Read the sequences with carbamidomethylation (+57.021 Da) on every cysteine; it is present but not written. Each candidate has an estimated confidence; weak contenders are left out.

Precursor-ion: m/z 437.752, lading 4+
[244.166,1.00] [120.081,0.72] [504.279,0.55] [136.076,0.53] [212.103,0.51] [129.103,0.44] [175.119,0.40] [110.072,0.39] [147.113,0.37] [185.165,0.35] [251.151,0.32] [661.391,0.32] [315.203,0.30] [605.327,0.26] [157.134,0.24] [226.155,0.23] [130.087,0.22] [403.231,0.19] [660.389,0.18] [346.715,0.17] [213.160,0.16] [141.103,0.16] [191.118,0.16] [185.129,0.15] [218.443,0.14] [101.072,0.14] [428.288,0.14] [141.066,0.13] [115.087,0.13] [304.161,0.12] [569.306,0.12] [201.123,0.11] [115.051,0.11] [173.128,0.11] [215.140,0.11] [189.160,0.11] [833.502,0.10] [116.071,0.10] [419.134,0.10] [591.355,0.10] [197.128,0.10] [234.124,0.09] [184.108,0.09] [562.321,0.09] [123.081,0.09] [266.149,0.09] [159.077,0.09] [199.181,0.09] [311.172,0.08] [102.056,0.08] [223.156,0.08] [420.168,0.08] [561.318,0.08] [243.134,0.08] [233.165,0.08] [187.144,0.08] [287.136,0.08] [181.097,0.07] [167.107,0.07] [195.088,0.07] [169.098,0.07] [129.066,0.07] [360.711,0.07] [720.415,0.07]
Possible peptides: {"LHNK[GG]LLPNVTTVER": "99%"}
Modified residues: a diglycine remnant of ubiquitin on K4 | Backbone bonds with an ion: 8 of 13 | Measured neutral mass: 1746.979 Da | Order not fixed by the main ion series: L1-H2, N3-L5, P7-V9
Fragment matches: y(1) = 175.119, y(2) = 304.161, y(3) = 403.231, y(4) = 504.279, y(5) = 605.327, b(2) = 251.151, b(5) = 720.415, b(5)++ = 360.711, b(6) = 833.502, y(2)-NH3 = 287.136, a(2) = 223.156, internal-PNV = 311.172, immonium E = 102.056, immonium H = 110.072

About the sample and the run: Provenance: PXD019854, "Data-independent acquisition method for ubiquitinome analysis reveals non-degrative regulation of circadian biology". The sample was sourced from Homo sapiens. Proteolytic enzyme: trypsin. Measured on Q Exactive (HCD).